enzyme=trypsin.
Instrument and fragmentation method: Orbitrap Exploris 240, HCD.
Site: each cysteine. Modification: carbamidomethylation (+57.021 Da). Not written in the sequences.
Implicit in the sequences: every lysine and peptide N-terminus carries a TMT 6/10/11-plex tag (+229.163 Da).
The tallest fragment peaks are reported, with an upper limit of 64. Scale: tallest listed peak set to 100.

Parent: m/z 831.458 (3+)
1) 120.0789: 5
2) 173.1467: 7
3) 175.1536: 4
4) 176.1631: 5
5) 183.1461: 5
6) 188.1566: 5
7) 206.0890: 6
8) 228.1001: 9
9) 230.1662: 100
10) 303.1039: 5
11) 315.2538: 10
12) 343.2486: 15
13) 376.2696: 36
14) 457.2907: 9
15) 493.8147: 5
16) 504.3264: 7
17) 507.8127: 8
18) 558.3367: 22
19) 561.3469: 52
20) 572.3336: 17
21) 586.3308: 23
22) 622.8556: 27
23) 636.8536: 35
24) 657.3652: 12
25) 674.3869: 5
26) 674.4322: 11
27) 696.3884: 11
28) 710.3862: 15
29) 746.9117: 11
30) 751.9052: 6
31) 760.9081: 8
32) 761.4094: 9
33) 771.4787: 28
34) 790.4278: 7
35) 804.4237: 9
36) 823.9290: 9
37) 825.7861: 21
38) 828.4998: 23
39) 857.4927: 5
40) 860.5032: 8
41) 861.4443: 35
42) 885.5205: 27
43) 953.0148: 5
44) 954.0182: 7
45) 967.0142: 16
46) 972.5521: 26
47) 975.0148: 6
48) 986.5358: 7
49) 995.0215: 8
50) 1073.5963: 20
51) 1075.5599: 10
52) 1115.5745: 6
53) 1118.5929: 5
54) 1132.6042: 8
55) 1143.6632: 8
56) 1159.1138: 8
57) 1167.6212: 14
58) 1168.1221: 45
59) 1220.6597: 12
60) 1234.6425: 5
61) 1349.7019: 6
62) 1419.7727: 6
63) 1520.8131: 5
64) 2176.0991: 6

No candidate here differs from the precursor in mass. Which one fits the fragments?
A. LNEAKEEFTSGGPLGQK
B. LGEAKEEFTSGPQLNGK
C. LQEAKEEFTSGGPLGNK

LNEAKEEFTSGGPLGQK (A).

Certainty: confident
Peak labels: imm. F = 120.08, intact tag = 230.17, a1 = 315.25, b1 = 343.25, y1 = 376.27, b2 = 457.29, y2 = 504.33, b5^2 = 507.81, a3 = 558.34, y3 = 561.35, b6^2 = 572.33, b3 = 586.33, b7^2 = 636.85, b4 = 657.37, y4 = 674.43, b8^2 = 710.39, b9-H2O^2 = 751.91, b9^2 = 760.91, b9^2+i = 761.41, y5 = 771.48, b10^2 = 804.42, b11-H2O^2 = 823.93, parent-NH3^3 = 825.79, y6 = 828.50, b12^2 = 861.44, y7 = 885.52, y14^2 = 954.02, y8 = 972.55, b15^2 = 995.02, y9 = 1073.60, y16^2 = 1075.56, b6 = 1143.66, y10 = 1220.66, y11 = 1349.70, b8 = 1419.77, b9 = 1520.81